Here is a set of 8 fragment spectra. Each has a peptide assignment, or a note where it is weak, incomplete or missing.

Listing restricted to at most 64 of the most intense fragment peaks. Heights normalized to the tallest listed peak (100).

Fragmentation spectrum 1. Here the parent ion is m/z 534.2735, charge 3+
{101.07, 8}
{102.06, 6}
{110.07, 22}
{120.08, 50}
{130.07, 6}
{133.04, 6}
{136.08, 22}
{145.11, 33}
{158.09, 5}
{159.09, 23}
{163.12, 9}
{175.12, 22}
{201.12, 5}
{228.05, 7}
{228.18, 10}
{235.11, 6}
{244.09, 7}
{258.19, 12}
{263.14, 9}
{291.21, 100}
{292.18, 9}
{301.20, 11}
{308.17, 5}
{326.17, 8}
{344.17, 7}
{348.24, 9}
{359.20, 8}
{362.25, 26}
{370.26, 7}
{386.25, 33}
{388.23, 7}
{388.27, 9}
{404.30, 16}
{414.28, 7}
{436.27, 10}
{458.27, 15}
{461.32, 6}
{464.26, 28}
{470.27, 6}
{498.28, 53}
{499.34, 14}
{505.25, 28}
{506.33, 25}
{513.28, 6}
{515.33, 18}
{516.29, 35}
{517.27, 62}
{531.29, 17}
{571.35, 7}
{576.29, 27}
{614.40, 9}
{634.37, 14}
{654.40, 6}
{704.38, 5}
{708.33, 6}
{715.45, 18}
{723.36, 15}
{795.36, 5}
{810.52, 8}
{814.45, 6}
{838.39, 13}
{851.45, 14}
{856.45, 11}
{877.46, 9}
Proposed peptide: [+144.1021]-YGVAVQDFAGSWR with an M+1 precursor
Probability: 99%
Elemental formula: C71[13C]3H106N19[15N]O20 | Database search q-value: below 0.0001 | Source protein: Calmin (Clmn, Q8C5W0) | Order taken from the database: G2-V3, A4-V5, G10-W12
Ion assignments: 101.07 [imm(Q)]; 120.08 [imm(F)]; 136.08 [imm(Y)]; 145.11 [whole tag]; 158.09 [y1-NH3+]; 159.09 [imm(W)]; 175.12 [y1+]; 308.17 [b1+]; 344.17 [y2-NH3+]; 436.27 [a3+]; 464.26 [b3+]; 505.25 [y4+]; 576.29 [y5+]; 634.37 [b5+]; 723.36 [y6+]; 838.39 [y7+]; 877.46 [b7+]

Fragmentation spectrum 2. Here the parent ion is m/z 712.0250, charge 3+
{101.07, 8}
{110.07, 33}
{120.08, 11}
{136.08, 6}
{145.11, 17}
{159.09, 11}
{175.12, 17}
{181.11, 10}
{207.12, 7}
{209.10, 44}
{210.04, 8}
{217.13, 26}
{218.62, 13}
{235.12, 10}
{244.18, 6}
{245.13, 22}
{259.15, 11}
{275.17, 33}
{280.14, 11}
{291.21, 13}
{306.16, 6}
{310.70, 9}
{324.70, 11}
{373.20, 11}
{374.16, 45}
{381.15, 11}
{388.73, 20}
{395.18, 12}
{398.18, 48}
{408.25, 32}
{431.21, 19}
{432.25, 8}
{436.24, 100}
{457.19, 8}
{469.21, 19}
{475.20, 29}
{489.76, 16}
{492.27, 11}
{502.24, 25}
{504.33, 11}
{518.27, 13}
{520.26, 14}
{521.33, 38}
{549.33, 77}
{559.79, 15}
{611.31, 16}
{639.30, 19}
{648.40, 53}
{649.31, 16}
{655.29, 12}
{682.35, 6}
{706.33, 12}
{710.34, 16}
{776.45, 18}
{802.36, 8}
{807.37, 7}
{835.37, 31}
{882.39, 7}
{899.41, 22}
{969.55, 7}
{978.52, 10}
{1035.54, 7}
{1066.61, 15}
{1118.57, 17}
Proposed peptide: [+144.1021]-GPHLVQSDGTVPFWAHAGN
Probability: 99%
Elemental formula: C94[13C]3H140N27[15N]O27 | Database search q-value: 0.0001 | Source protein: Protein ERGIC-53 (Lman1, Q9D0F3) | Order taken from the database: G1-H3, T10-V11, H16-N19
Ion assignments: 101.07 [imm(Q)]; 110.07 [imm(H)]; 120.08 [imm(F)]; 145.11 [whole tag]; 159.09 [imm(W)]; 181.11 [internal AH-CO]; 207.12 [internal PH-CO]; 209.10 [internal AH]; 217.13 [internal PF-CO]; 218.62 [b3++]; 235.12 [internal PH]; 245.13 [internal PF]; 275.17 [b4++]; 280.14 [internal AHA]; 324.70 [b5++]; 381.15 [y4-NH3+]; 388.73 [b6++]; 395.18 [internal WAH]; 398.18 [y4+]; 408.25 [a3+]; 431.21 [internal PFW]; 432.25 [b7++]; 436.24 [b3+]; 469.21 [y5+]; 489.76 [b8++]; 502.24 [internal PFWA]; 518.27 [b9++]; 521.33 [a4+]; 549.33 [b4+]; 559.79 [b10-H2O++]; 639.30 [internal PFWAH]; 648.40 [b5+]; 655.29 [y6+]; 710.34 [internal PFWAHA]; 776.45 [b6+]; 802.36 [y7+]; 882.39 [y8-NH3+]; 899.41 [y8+]; 978.52 [b8+]; 1035.54 [b9+]; 1118.57 [b10-H2O+]

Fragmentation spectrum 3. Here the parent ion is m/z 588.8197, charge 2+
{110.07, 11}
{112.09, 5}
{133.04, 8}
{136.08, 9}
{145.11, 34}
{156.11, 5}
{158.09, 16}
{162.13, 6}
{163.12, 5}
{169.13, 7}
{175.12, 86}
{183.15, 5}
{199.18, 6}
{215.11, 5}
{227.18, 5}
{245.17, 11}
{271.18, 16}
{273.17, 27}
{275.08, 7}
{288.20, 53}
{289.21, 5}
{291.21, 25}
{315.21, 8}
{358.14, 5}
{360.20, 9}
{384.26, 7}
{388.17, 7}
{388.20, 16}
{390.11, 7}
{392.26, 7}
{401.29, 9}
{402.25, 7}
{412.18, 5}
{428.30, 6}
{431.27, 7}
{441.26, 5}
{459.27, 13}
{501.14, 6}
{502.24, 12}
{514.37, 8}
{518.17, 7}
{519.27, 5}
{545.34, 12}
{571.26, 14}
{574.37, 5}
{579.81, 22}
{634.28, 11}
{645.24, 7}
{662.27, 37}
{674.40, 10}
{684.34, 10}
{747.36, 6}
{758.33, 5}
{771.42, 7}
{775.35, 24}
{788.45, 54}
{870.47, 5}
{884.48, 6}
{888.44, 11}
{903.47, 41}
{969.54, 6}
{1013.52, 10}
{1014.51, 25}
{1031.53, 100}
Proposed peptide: [+144.1021]-QDNC[+57.0215]ILLR with an M+1 precursor
Probability: 99%
Elemental formula: C46[13C]3H86N15[15N]O15S | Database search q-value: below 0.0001 | Source protein: Intermembrane lipid transfer protein VPS13A (Vps13a, Q5H8C4) | Order taken from the database: none
Ion assignments: 112.09 [imm(R-NH3)]; 133.04 [imm(C(cam))]; 145.11 [whole tag]; 158.09 [y1-NH3+]; 175.12 [y1+]; 199.18 [internal IL-CO]; 227.18 [internal IL]; 245.17 [a1+]; 271.18 [y2-NH3+]; 273.17 [b1+]; 275.08 [internal NC[+57.0215]]; 288.20 [y2+]; 360.20 [a2+]; 384.26 [y3-NH3+]; 388.17 [internal NC[+57.0215]I]; 388.20 [b2+]; 390.11 [internal DNC[+57.0215]]; 401.29 [y3+]; 502.24 [b3+]; 514.37 [y4+]; 579.81 [precursor-NH3++]; 634.28 [a4+]; 645.24 [b4-NH3+]; 662.27 [b4+]; 674.40 [y5+]; 747.36 [a5+]; 758.33 [b5-NH3+]; 771.42 [y6-NH3+]; 775.35 [b5+]; 788.45 [y6+]; 888.44 [b6+]; 903.47 [y7+]

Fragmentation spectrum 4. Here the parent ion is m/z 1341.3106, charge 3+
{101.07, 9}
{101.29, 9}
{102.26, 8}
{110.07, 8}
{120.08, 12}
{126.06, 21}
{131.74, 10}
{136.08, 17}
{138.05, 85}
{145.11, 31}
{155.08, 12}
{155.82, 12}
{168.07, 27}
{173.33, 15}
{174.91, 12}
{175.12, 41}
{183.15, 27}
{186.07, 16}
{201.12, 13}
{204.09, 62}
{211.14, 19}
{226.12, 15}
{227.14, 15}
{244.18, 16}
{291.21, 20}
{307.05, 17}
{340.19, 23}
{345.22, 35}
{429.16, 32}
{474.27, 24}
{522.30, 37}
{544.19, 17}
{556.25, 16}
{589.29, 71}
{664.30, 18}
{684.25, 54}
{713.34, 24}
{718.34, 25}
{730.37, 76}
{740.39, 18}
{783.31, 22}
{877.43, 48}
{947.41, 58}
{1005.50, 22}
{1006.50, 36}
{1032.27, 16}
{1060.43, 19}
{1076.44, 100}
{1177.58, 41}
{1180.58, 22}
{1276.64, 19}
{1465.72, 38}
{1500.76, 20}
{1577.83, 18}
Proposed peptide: [+144.1021]-VTEDENDEPIEIPSEDDGTVLLSTVTAQFPGAC[+57.0215]GLR with an M+3 precursor
Probability: 90%
Elemental formula: C168[13C]3H272N43[15N]O65S | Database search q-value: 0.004 | Source protein: TAR DNA-binding protein 43 (Tardbp, Q921F2) | Order taken from the database: N6-D7, P9-L21, L22-T24, T26-A27, P30-L35
Ion assignments: 101.07 [imm(Q)]; 120.08 [imm(F)]; 145.11 [whole tag]; 155.08 [internal PG]; 175.12 [y1+]; 183.15 [internal PI-CO]; 201.12 [internal TV]; 211.14 [internal PI]; 226.12 [internal PGA]; 244.18 [b1+]; 340.19 [internal EPI]; 345.22 [b2+]; 429.16 [internal PSED]; 474.27 [b3+]; 544.19 [internal PSEDD]; 556.25 [internal PGAC[+57.0215]GL]; 589.29 [b4+]; 713.34 [y7-NH3+]; 718.34 [b5+]; 730.37 [y7+]; 877.43 [y8+]; 947.41 [b7+]; 1005.50 [y9+]; 1006.50 [y9+ iso1]; 1076.44 [b8+]; 1177.58 [y11+]; 1276.64 [y12+]; 1577.83 [y15+]

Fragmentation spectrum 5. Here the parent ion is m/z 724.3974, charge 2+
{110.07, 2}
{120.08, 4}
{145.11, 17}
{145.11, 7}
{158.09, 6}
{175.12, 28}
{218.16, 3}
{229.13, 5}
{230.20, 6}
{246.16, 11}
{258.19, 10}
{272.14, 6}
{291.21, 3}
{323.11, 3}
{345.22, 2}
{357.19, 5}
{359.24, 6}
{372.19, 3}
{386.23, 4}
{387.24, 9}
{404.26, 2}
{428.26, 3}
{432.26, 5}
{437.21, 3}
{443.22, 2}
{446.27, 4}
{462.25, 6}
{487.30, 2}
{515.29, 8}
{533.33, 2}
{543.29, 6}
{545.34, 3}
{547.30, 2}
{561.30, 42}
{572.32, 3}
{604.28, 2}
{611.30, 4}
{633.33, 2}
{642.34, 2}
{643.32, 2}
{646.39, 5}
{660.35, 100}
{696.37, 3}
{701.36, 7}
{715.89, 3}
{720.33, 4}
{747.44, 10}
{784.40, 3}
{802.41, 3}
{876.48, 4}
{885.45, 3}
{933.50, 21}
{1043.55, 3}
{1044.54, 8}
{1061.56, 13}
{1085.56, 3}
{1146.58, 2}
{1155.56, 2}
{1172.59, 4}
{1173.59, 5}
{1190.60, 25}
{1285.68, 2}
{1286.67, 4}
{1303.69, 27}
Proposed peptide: [+144.1021]-LEQGETTLSVAR
Probability: 99%
Elemental formula: C58[13C]3H106N17[15N]O22 | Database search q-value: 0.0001 | Source protein: Oxaloacetate tautomerase Fahd2a, mitochondrial (Fahd2a, Q3TC72) | Order taken from the database: none
Ion assignments: 145.11 [whole tag]; 158.09 [y1-NH3+]; 175.12 [y1+]; 229.13 [y2-NH3+]; 230.20 [a1+]; 246.16 [y2+]; 258.19 [b1+]; 345.22 [y3+]; 359.24 [a2+]; 387.24 [b2+]; 432.26 [y4+]; 487.30 [a3+]; 515.29 [b3+]; 545.34 [y5+]; 572.32 [b4+]; 646.39 [y6+]; 701.36 [b5+]; 715.89 [precursor-NH3++]; 747.44 [y7+]; 784.40 [b6-H2O+]; 802.41 [b6+]; 876.48 [y8+]; 885.45 [b7-H2O+]; 933.50 [y9+]; 1043.55 [y10-H2O+]; 1044.54 [y10-NH3+]; 1061.56 [y10+]; 1085.56 [b9-H2O+]; 1172.59 [y11-H2O+]; 1173.59 [y11-H2O+ iso1]; 1190.60 [y11+]

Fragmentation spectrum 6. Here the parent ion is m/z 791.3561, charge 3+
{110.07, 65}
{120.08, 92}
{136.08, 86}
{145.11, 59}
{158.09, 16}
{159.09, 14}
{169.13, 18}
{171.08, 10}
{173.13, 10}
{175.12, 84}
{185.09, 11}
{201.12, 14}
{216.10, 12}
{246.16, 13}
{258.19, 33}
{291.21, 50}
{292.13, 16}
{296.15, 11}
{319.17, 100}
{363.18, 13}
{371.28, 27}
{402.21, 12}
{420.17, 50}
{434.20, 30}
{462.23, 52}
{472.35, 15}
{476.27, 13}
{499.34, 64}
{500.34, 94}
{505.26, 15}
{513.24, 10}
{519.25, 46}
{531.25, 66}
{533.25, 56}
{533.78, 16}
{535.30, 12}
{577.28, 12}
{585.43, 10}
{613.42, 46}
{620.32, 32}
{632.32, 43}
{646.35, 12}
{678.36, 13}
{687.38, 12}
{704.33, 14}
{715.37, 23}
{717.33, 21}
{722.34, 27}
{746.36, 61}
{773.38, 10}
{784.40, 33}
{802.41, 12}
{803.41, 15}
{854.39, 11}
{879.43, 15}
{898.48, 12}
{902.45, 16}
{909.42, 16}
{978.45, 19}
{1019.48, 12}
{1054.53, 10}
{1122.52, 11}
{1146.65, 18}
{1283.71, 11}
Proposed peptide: [+144.1021]-C[+57.0215]DLVNYSYGEATHWPN[+0.9840]SGR with an M+1 precursor
Probability: 80%
Ion assignments: 110.07 [imm(H)]; 136.08 [imm(Y)]; 145.11 [whole tag]; 158.09 [y1-NH3+]; 159.09 [imm(W)]; 175.12 [y1+]; 319.17 [y3+]; 420.17 [b2+]; 434.20 [y4+]; 505.26 [a3+]; 513.24 [y5-H2O+]; 531.25 [y5+]; 533.25 [b3+]; 632.32 [b4+]; 717.33 [y6+]; 746.36 [b5+]; 854.39 [y7+]; 909.42 [b6+]; 978.45 [b7-H2O+]

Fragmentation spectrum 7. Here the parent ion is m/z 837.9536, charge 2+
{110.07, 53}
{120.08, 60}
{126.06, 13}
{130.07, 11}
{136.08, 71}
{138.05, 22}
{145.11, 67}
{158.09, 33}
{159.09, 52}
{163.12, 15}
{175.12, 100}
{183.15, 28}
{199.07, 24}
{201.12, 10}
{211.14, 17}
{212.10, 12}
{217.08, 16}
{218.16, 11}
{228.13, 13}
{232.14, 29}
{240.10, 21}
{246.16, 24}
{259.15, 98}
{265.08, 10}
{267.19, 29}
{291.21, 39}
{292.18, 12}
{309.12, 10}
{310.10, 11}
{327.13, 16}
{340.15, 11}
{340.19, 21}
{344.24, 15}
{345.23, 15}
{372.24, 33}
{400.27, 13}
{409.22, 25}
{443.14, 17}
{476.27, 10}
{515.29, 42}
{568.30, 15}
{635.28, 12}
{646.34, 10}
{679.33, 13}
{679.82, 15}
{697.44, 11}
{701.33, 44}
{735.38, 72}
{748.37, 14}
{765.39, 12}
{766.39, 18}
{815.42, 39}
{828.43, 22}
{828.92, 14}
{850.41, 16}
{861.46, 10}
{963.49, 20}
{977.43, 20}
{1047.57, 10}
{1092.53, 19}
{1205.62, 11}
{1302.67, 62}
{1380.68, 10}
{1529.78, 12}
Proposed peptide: [+144.1021]-NLPLELDFLNEGR with an M+1 precursor
Probability: 99%
Elemental formula: C72[13C]3H120N19[15N]O23 | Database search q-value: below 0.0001 | Source protein: AarF domain-containing protein kinase 1 (Adck1, Q9D0L4) | Order taken from the database: F8-E11
Ion assignments: 120.08 [imm(F)]; 145.11 [whole tag]; 158.09 [y1-NH3+]; 175.12 [y1+]; 232.14 [y2+]; 259.15 [b1+]; 340.19 [internal PLE]; 344.24 [a2+]; 372.24 [b2+]; 568.30 [internal PLELD]; 735.38 [y6+]; 850.41 [y7+]; 963.49 [y8+]; 1092.53 [y9+]; 1205.62 [y10+]; 1302.67 [y11+]

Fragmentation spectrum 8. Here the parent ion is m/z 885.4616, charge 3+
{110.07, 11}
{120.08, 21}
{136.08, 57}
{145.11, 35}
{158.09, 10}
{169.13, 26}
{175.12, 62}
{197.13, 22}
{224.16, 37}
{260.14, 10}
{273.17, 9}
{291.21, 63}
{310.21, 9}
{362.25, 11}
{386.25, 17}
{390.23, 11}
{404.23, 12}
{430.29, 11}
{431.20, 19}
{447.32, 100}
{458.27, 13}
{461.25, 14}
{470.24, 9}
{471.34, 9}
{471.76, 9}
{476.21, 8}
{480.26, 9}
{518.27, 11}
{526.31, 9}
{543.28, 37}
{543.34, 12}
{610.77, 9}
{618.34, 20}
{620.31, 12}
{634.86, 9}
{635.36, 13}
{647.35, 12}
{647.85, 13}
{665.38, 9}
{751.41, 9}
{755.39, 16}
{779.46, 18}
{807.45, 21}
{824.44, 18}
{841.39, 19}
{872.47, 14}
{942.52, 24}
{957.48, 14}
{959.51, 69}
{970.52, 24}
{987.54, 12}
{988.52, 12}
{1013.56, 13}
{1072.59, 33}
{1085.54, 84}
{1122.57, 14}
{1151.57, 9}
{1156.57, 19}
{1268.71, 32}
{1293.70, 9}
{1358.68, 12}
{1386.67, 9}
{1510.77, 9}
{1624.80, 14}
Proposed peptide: [+144.1021]-RLETYYN[+0.9840]ATEPVISFYDK[+144.1021]R
Probability: 99%
Elemental formula: C116[13C]6H184N28[15N]2O36 | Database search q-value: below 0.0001 | Source protein: Adenylate kinase isoenzyme 1 (Ak1, Q9R0Y5) | Order taken from the database: R1-E3, T4-Y5, T9-E10, P11-V12, F15-D17
Ion assignments: 120.08 [imm(F)]; 136.08 [imm(Y)]; 145.11 [whole tag]; 158.09 [y1-NH3+]; 169.13 [internal PV-CO]; 175.12 [y1+]; 197.13 [internal PV]; 224.16 [y2++]; 310.21 [internal PVI]; 404.23 [b5++]; 430.29 [y2-NH3+]; 447.32 [y2+]; 480.26 [y6++]; 526.31 [b3-NH3+]; 543.28 [b7++]; 543.34 [b3+]; 620.31 [b9-H2O++]; 634.86 [y9++]; 635.36 [y9++ iso1]; 779.46 [a5+]; 807.45 [b5+]; 872.47 [y5+]; 942.52 [a6+]; 959.51 [y6+]; 970.52 [b6+]; 1072.59 [y7+]; 1085.54 [b7+]; 1156.57 [b8+]; 1268.71 [y9+]; 1358.68 [a10+]; 1386.67 [b10+]

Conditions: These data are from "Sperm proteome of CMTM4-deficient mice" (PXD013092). The sample analysed here came from Mus musculus. Sample details: material: sperm; itraq mix: Cmtm4 knockout and wild type. The digestion used trypsin. For these measurements the instrument was Q Exactive.